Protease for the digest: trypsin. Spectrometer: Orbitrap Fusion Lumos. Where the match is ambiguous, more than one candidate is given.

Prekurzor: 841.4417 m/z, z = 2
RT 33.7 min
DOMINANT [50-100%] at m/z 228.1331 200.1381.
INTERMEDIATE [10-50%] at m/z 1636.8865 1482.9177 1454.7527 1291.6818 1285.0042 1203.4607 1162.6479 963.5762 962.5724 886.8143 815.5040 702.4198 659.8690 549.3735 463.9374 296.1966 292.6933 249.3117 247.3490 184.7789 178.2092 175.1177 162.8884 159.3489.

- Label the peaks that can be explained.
    200.1381 a2
  228.1331 b2
  1162.6479 y10
  1291.6818 y11
  175.1177 y1
  1454.7527 y12
  702.4198 y6
  963.5762 y8 isotope
  962.5724 y8
  815.5040 y7

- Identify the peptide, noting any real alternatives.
  1) NLYEAEFLSAQIKR (prob. 0.99)